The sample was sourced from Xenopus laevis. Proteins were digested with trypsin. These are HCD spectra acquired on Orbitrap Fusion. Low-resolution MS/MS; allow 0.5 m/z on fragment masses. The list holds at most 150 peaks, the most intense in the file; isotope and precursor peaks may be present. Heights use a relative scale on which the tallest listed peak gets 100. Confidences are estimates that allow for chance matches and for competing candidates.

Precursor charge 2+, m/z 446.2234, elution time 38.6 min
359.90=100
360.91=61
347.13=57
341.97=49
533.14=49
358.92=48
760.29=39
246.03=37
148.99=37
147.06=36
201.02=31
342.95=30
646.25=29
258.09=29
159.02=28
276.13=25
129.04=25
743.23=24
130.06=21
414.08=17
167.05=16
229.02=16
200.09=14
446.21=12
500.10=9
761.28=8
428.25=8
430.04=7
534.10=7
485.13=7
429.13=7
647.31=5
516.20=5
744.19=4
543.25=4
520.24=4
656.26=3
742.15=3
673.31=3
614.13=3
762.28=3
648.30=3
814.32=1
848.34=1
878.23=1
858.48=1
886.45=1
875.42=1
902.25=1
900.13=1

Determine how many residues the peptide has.
Length: 7 residues.

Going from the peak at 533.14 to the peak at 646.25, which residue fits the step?
The residue mass of leucine or isoleucine (L/I) is 113.08, which matches the gap of 113.11.

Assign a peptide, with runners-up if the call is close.
MNLWAEK
Confidence: 99%
Close rivals: n/a

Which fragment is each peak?
129.04 (y1-H2O) | 147.06 (y1) | 159.02 (immonium W) | 229.02 (b2-NH3) | 246.03 (b2) | 258.09 (y2-H2O or y4-H2O++) | 276.13 (y2) | 347.13 (y3) | 516.20 (y4-NH3) | 533.14 (y4) | 534.10 (y4 13C) | 646.25 (y5) | 647.31 (y5 13C) | 743.23 (y6-NH3) | 744.19 (y6-NH3 13C) | 760.29 (y6) | 761.28 (y6 13C)